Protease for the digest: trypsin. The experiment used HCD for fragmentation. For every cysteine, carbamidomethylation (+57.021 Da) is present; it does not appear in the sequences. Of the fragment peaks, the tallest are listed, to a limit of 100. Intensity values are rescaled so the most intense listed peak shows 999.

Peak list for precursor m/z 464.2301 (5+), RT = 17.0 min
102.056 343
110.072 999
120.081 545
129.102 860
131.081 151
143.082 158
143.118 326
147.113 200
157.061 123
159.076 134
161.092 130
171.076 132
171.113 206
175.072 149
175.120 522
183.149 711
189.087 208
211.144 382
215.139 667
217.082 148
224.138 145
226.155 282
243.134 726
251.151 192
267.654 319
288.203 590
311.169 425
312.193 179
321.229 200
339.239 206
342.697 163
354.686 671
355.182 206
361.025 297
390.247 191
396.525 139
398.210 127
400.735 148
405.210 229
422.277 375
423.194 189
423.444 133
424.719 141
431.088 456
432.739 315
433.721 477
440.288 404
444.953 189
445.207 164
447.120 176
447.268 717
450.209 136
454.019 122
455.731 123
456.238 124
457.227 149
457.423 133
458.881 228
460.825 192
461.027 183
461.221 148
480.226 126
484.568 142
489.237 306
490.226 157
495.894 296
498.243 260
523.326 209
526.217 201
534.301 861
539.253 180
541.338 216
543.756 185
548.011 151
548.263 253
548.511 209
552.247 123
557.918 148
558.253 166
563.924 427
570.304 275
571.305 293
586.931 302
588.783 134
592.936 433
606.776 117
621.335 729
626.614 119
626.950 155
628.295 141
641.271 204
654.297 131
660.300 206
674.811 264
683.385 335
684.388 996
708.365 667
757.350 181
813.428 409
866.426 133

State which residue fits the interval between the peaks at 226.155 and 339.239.
Here the gap is 113.084, a match for leucine or isoleucine (L/I) with its residue mass of 113.084.

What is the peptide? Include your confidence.
KPLTTSGFHHSEEGTSSSGSKR
Assignment confidence: 99%
Alternative assignments: none

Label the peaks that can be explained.
102.06 is immonium E | 110.07 is immonium H | 120.08 is immonium F | 131.08 is int. GT-CO | 157.06 is int. SS-H2O | 159.08 is int. GT | 161.09 is int. TS-CO | 171.08 is int. TS-H2O | 175.07 is int. SS | 175.12 is y1 | 183.15 is int. PL-CO | 189.09 is int. TS | 211.14 is int. PL | 215.14 is int. LT | 217.08 is int. SE | 224.14 is y4^2 | 226.16 is b2 | 267.65 is y5^2 | 311.17 is y6^2 | 312.19 is int. PLT | 321.23 is b3-H2O | 339.24 is b3 | 354.69 is y7^2 | 390.25 is y3 | 405.21 is y8^2 | 422.28 is b4-H2O | 424.72 is y9-H2O^2 | 433.72 is y9^2 | 440.29 is b4 | 447.27 is y4 | 450.21 is y13^3 | 460.83 is prec-NH3^5 | 461.03 is prec-NH3^5+i | 484.57 is b13^3 | 489.24 is y10-H2O^2 | 495.89 is y14^3 | 498.24 is y10^2 | 523.33 is b5-H2O | 534.30 is y5 | 541.34 is b5 | 563.92 is y16^3 | 592.94 is y17^3 | 621.34 is y6 | 626.61 is y18^3 | 626.95 is y18^3+i | 660.30 is y19^3 | 674.81 is y13^2 | 708.37 is y7 | 866.43 is y9

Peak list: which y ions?
y1, y3, y4, y5, y6, y7, y8, y9, y10, y13, y14, y16, y17, y18 and y19.

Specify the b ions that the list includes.
b2, b3, b4, b5 and b13.